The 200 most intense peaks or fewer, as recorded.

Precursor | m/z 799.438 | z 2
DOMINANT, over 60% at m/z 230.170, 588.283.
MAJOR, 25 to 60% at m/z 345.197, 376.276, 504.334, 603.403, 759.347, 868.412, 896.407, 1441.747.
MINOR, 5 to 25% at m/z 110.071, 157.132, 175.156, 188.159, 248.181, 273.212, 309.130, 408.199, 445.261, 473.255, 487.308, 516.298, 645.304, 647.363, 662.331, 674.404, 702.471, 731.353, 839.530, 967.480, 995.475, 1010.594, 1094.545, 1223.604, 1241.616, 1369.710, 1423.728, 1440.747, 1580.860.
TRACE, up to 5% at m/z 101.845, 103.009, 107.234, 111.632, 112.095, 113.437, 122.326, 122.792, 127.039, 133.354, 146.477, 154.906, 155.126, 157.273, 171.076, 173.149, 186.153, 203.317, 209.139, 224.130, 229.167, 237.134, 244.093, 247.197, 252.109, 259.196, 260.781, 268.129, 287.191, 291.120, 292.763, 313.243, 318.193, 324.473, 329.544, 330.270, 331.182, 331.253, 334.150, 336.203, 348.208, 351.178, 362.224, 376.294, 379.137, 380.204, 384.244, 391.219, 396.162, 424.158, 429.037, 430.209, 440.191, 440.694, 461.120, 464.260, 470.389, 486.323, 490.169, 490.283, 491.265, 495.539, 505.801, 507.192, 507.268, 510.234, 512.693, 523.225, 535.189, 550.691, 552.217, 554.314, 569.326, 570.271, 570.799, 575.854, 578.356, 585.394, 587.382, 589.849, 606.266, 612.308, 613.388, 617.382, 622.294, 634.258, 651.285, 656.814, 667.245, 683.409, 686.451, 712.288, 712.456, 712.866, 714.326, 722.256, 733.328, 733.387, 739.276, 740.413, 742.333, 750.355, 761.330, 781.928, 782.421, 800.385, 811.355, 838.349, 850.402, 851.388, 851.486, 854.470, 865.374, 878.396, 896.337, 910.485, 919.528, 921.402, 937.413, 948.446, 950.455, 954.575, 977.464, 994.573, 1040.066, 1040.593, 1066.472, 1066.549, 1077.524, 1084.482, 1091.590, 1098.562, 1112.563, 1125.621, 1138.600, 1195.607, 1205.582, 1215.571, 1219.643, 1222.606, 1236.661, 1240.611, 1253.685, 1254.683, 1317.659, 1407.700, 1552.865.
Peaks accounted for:
230.170: whole tag
588.283: b3
896.407: b6
603.403: y3
376.276: y1
504.334: y2
759.347: b5
345.197: b1
868.412: a6
995.475: b7
702.471: y4
1010.594: y7
110.071: imm(H)
731.353: a5
645.304: b4
839.530: y5
1094.545: b8
473.255: b2
309.130: internal GNH
487.308: y2-NH3
967.480: a7
408.199: internal GNHV
445.261: a2
1236.661: y9-NH3
424.158: internal N(+0.98)GNH
237.134: internal HV
1125.621: y8
878.396: b6-H2O
1222.606: b9
486.323: y2-H2O
1077.524: b8-NH3
209.139: internal HV-CO
252.109: internal NH
977.464: b7-H2O
570.271: b3-H2O
1253.685: y9
585.394: y3-H2O
1205.582: b9-NH3
351.178: internal NHV
244.093: internal QN(+0.98)
505.801: y7^2
336.203: internal HVV
464.260: internal HVVQ
1066.549: a8
440.191: b6-NH3^2
Leading candidate: (+229.16)-DQN(+0.98)GNHVVQK(+229.16)
Assignment confidence: 99%
Runners-up: none close
PTMs: a TMT 6/10/11-plex tag on the N-terminus, deamidation on N3 and a TMT 6/10/11-plex tag on K10; Molecular formula: C62[13C]8H114N18[15N]2O22; Theoretical neutral mass: 1596.8626 Da; Cleavages seen: 9 of 9; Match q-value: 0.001; Precursor neutral mass: 1596.861 Da; Stretches of unproven order: none

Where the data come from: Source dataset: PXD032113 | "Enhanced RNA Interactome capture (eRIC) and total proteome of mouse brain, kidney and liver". In terms of species, the sample is from Mus musculus. Sample conditions: strain: C57BL/6J; genotype: wild type. Digested with trypsin. Instrument used: Orbitrap Fusion Lumos.